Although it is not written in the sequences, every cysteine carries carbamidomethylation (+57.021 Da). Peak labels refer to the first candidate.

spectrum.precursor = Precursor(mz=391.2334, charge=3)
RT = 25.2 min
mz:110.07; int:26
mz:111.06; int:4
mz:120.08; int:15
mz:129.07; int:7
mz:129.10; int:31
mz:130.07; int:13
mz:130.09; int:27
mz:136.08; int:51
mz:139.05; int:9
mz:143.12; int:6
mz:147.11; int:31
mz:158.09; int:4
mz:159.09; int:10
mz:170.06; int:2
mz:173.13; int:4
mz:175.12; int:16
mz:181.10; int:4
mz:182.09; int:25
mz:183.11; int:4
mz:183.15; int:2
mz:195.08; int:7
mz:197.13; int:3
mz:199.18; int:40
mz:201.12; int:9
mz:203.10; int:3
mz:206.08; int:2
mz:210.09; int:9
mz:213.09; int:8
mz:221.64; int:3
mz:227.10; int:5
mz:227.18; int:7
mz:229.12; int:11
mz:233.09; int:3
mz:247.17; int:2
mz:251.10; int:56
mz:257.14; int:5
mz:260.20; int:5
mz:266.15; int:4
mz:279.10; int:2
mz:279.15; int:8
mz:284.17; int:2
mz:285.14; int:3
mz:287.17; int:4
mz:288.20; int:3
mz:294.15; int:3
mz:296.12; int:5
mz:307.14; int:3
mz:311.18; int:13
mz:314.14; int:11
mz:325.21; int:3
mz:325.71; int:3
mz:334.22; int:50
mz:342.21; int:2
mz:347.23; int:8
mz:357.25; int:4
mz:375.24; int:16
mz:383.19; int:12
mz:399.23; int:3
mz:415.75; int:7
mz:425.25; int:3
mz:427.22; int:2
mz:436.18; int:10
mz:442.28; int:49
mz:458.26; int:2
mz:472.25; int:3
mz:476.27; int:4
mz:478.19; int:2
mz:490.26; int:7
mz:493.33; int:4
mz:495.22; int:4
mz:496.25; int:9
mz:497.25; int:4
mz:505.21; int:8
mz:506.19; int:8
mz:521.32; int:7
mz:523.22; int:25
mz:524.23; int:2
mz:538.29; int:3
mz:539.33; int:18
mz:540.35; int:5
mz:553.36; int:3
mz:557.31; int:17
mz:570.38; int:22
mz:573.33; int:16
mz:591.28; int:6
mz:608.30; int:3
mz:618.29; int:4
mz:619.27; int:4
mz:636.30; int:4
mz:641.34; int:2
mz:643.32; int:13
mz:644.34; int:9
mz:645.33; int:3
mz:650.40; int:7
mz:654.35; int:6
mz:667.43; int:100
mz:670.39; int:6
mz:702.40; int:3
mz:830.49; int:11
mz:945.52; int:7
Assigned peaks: {"y1 +K": 147.11, "y2 +L": 260.20, "y3 +P": 357.25, "y5 +GR": 570.38, "y6 +P": 667.43, "y6++": 334.22, "y7 +Y": 830.49, "y7++": 415.75, "y8 +D": 945.52, "b2 +LL": 227.18, "b3 +D": 342.21, "y1-H2O": 129.10, "y1-NH3": 130.09, "y6-NH3": 650.40, "y6-NH3++": 325.71, "a2": 199.18, "int(PGR)": 311.18, "int(PGRPL)": 521.32, "immonium Y": 136.08}
Top hit: LLDYPGRPLK
Match confidence: firm, 99%
PTMs: none; Elemental formula: C55H90N14O14; Theoretical neutral mass: 1170.6761 Da; Explained intensity: 40%; Cleavages seen: 7 of 9; Measured neutral mass: 1170.678 Da; Residues the ladder does not order: G6-R7

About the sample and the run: Enzyme: trypsin. The spectra come from Orbitrap Fusion Lumos, and fragmentation was by HCD.